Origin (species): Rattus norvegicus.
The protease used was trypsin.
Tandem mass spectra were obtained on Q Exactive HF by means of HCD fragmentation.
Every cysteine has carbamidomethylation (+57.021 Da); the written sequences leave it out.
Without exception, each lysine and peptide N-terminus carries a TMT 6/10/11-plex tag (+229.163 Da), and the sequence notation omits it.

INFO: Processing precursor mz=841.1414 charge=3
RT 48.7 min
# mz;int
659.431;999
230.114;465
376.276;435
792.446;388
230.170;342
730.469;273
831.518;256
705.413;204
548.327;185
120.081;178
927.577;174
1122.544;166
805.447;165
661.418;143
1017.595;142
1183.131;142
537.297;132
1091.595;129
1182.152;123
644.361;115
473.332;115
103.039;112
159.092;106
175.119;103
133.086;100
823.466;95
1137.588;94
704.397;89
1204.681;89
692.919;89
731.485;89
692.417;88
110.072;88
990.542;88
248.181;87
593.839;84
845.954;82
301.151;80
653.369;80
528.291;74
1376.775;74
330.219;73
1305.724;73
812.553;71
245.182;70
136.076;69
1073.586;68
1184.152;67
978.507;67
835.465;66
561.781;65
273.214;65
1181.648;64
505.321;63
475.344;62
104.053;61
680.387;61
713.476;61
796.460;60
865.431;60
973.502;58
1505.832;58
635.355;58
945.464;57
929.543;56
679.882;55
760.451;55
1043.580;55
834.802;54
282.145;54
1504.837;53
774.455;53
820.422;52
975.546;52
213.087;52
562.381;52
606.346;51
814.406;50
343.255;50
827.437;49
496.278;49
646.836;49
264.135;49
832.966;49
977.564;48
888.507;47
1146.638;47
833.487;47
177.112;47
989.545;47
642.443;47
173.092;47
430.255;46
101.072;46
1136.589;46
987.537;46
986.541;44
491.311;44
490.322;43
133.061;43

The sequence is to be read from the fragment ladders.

The precursor at m/z 841.1414 with charge 3+ has a neutral mass of 2520.402 Da.

y ladder (C-terminus first), start = water + proton (19.018):
y1 376.276: +357.258 = K(+229.16)
y2 475.344: +99.068 = V
y3 562.381: +87.037 = S
y4 659.431: +97.050 = P
y5 730.469: +71.038 = A
y6 831.518: +101.049 = T
y7 1017.595: +186.077 = W
Subtract the last y ion from the whole peptide (MH+): 1503.81 = an unread stretch

With a proton (1.007) as the starting point, the b ladder from the N-terminus reads:
b? 606.346: +605.339 = an unread stretch
b? 705.413: +99.067 = V
b? 792.446: +87.033 = S
b? 990.542: +198.096 = a mass that would fit P + T
b? 1091.595: +101.053 = T
b? 1204.681: +113.086 = L/I
b? 1305.724: +101.043 = T
b? 1376.775: +71.051 = A
b? 1504.837: +128.062 = Q

What the steps support is [605.339 Da]VS[198.096 Da]TLTAQWTAPSVK; they leave the rest open. Leu and Ile weigh the same, so both are written L.

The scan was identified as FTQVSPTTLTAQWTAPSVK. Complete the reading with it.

[TMT6plex]-FTQ weighs 605.338, for the gap of 605.339.
PT weighs 198.100, for the gap of 198.096.
Calculated mass 2520.399 Da; observed 2520.402 Da.

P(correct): 0.99
Peaks accounted for:
m/z 101.072: immonium Q
m/z 120.081: immonium F
m/z 159.092: immonium W
m/z 230.170: cleaved tag
m/z 301.151: int(TAQ)
m/z 330.219: y4²⁺
m/z 376.276: y1
m/z 475.344: y2
m/z 562.381: y3
m/z 606.346: b3
m/z 659.431: y4
m/z 705.413: b4
m/z 730.469: y5
m/z 792.446: b5
m/z 831.518: y6
m/z 835.465: parent-NH3³⁺
m/z 990.542: b7
m/z 1017.595: y7
m/z 1073.586: b8-H2O
m/z 1091.595: b8
m/z 1204.681: b9
m/z 1305.724: b10
m/z 1376.775: b11
m/z 1504.837: b12
m/z 1505.832: b12 M+1